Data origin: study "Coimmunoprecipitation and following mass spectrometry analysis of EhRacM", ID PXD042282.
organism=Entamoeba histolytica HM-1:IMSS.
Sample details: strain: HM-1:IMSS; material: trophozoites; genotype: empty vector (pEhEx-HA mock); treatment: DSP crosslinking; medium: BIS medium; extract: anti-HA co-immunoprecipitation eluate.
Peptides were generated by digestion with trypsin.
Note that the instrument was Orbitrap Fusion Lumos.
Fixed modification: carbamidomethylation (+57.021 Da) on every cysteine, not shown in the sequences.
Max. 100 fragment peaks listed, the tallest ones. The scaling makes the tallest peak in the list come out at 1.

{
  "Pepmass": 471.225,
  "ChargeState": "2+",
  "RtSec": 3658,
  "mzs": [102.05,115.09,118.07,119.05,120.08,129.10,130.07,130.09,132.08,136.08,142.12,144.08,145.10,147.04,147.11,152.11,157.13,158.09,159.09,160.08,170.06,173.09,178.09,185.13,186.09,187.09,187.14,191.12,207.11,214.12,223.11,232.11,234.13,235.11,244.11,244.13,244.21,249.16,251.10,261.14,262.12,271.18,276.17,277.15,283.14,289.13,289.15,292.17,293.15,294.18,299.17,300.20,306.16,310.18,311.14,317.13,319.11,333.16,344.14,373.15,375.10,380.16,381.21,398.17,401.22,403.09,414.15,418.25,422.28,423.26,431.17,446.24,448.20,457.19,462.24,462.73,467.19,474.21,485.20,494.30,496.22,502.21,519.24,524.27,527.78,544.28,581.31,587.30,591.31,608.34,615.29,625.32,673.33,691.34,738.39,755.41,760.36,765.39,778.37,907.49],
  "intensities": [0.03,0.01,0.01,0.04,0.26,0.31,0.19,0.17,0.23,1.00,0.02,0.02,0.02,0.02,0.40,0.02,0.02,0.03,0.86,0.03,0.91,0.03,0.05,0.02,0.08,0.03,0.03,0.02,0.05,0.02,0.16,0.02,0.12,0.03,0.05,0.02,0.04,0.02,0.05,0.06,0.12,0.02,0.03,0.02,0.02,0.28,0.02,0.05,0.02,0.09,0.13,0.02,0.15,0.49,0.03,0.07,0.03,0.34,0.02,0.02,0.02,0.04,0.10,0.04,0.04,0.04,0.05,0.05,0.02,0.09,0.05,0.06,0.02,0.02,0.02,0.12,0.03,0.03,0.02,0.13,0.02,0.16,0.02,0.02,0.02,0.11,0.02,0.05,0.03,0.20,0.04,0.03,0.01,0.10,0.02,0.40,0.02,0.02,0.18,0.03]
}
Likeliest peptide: YSFYSFK
Confidence: very strong
Mods: none | Chemical formula: C48H60N8O12 | Explained intensity: 31% | Bond coverage: 6 of 6 | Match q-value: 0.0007 | Protein match: very-long-chain (3R)-3-hydroxyacyl-CoA dehydratase (EHI_110570, C4LUA6) | Residues: 114-120 | Measured neutral mass: 940.435 Da
Interpreted peaks: F immonium 120.08, y1-H2O 129.10, y1-NH3 130.09, Y immonium 136.08, y1 147.11, a2 223.11, b2 251.10, y2-H2O 276.17, y2-NH3 277.15, y2 294.18, b3-H2O 380.16, y3 381.21, b3 398.17, SFYS internal 485.20, y4 544.28, y5-H2O 673.33, y5 691.34, y6-H2O 760.36, y6 778.37
Probable second peptide in the scan: WFNAIYK, charge 2, m/z 471.25; its peaks: y2 310.18, y3 423.26, b3 448.20, y4 494.30, b4 519.24, y5 608.34, y6 755.41